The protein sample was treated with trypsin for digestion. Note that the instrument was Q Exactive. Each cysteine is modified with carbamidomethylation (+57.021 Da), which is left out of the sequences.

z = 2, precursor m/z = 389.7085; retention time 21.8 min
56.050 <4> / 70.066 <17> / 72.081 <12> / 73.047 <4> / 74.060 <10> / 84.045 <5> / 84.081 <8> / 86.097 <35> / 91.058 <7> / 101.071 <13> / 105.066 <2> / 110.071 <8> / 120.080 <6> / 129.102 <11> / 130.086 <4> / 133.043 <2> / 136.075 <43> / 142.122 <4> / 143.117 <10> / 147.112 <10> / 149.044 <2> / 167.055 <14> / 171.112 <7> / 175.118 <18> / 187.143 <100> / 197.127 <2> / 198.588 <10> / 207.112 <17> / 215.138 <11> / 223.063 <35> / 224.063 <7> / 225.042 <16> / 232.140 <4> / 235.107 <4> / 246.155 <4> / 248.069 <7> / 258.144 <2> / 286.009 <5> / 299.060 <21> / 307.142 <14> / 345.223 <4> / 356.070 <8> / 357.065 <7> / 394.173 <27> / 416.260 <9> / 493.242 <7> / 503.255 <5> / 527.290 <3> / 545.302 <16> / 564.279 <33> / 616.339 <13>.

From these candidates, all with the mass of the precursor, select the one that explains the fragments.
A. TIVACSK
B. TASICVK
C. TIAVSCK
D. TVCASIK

The peptide is TIAVSCK (C). How many b and y ions does each candidate match? 4 for A, 1 for B, 6 for C and 1 for D.

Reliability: secure, 99%
Peak assignments: {"V immonium": 72.081, "a1": 74.060, "K-NH3 immonium": 84.081, "L/I immonium": 86.097, "y1-H2O": 129.102, "y1-NH3": 130.086, "C(cam) immonium": 133.043, "int AV-CO": 143.117, "y1": 147.112, "int AV": 171.112, "a2": 187.143, "b2-H2O": 197.127, "b2": 215.138, "int SC": 248.069, "int AVS": 258.144, "y2": 307.142, "y3": 394.173, "y4": 493.242, "y5": 564.279}